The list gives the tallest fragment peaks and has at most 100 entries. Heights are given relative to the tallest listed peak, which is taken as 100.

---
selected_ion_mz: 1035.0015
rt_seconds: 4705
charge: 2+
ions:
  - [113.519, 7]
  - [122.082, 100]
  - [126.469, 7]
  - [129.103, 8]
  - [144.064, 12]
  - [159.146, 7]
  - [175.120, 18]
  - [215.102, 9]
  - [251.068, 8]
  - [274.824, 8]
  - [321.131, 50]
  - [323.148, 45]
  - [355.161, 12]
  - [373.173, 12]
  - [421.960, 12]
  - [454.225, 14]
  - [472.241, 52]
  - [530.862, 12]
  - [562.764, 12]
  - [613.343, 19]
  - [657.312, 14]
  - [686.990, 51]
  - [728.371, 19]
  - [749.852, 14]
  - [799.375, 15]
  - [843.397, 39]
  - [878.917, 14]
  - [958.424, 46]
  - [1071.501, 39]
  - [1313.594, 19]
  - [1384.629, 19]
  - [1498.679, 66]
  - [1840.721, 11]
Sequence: VDVTGVNANQIDDDYFKR
ID confidence: secure, 99%
Could also be: none close
Monoisotopic mass: 2067.9861 Da | Share of listed intensity explained: 52% | Bonds covered: 11 of 17 | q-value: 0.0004 | Protein: 60S ribosomal protein L6 (GSPATT00011127001, A0CXH8) | Taxon: Paramecium tetraurelia
Marked peaks: 175.12: y1, 215.10: b2, 373.17: int. DVTG, 454.23: b5-H2O, 472.24: b5, 613.34: y4, 657.31: y10 2+, 728.37: y5, 749.85: y12 2+, 799.38: y13 2+, 843.40: y6, 958.42: y7, 1071.50: y8, 1313.59: y10, 1384.63: y11, 1498.68: y12

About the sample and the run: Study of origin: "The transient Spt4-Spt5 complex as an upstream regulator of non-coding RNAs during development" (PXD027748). The sample was taken from Paramecium tetraurelia. Recorded for this sample: material: whole-cell extract; time: beginning of sexual cycle (meiosis); medium: WGP medium, then starved; extract: anti-FLAG immunoprecipitate. Peptides were produced with trypsin as the protease. Acquisition instrument: Q Exactive.